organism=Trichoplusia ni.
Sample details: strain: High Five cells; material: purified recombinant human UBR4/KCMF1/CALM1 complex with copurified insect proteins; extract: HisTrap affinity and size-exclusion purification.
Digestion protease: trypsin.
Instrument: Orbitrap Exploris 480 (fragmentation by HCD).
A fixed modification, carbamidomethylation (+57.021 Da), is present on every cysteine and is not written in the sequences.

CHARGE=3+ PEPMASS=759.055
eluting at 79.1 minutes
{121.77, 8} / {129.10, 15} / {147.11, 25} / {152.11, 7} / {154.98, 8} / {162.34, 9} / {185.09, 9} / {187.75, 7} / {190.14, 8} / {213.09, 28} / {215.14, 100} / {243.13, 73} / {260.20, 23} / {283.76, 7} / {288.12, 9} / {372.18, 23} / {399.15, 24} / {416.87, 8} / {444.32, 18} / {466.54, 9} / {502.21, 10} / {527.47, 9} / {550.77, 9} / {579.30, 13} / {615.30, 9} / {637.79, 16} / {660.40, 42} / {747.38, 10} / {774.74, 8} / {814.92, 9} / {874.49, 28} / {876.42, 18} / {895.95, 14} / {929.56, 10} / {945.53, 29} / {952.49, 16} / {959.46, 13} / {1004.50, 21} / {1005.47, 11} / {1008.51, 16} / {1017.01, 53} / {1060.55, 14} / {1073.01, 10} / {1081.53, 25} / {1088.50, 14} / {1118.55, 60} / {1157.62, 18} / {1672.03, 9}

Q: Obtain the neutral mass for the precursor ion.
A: 2274.143 Da, obtained as 3 × (m/z − 1.00728).

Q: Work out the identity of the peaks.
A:
mz,ion
147.11,y1
260.20,y2
444.32,y4
660.40,y6
874.49,y8
945.53,y9
1060.55,y10
1157.62,y11
579.30,y11++
895.95,y16++
952.49,y17++
1017.01,y18++
1081.53,y19++
243.13,b2
372.18,b3
1004.50,b8
1118.55,b9
129.10,y1-H2O
1008.51,y18-NH3++
1073.01,y19-NH3++
550.77,b9-H2O++
215.14,a2
185.09,internal PD-CO
213.09,internal PD
288.12,internal SEA
399.15,internal PDAD

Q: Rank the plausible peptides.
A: LEEIYRAENPDADVSEAILK [99%]

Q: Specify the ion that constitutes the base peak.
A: The peak at m/z 215.14 is a2: the first 2 residues (LE), charge 1+, minus CO.